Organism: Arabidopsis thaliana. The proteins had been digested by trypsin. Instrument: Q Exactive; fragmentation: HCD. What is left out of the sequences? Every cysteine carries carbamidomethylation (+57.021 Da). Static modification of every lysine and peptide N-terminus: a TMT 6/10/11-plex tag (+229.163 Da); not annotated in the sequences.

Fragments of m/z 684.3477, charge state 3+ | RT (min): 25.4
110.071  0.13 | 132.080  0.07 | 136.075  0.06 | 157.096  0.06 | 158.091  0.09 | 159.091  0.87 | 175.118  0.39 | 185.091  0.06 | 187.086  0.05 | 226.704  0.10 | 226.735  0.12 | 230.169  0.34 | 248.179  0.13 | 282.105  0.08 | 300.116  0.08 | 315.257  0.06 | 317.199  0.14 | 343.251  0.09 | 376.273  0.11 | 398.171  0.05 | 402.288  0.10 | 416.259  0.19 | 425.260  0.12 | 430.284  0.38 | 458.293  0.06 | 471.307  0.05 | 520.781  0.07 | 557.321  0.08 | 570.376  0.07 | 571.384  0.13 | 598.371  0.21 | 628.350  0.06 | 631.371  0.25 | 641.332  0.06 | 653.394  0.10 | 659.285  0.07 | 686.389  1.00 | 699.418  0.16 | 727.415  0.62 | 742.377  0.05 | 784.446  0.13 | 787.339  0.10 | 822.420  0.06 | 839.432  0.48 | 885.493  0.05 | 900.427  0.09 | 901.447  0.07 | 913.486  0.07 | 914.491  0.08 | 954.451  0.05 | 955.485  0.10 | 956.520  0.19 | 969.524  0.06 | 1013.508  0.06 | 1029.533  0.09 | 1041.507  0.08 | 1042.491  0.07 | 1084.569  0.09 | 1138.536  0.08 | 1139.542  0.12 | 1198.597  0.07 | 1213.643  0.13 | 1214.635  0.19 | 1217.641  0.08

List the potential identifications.
SLPAEWPSDPTTDIHR [0.99]

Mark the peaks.
m/z 175.118: y1
m/z 425.260: y3
m/z 641.332: y5
m/z 742.377: y6
m/z 839.432: y7
m/z 954.451: y8
m/z 1138.536: y10
m/z 317.199: b1
m/z 430.284: b2
m/z 598.371: b4
m/z 727.415: b5
m/z 913.486: b6
m/z 158.091: y1-NH3
m/z 402.288: a2
m/z 570.376: a4
m/z 699.418: a5
m/z 885.493: a6
m/z 157.096: int. PS-CO
m/z 185.091: int. PS
m/z 282.105: int. PSD-H2O
m/z 300.116: int. PSD
m/z 110.071: imm H
m/z 159.091: imm W
m/z 230.169: intact tag

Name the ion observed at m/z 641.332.
It is y5 at m/z 641.332: the last 5 residues (TDIHR), charge 1+.

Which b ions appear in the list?
b1, b2, b4, b5 and b6.

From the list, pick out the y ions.
y1, y3, y5, y6, y7, y8 and y10.

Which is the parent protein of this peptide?
T10O22.24 (Q9LM23), residues 664 to 679 (other genes whose proteins hold it: 5).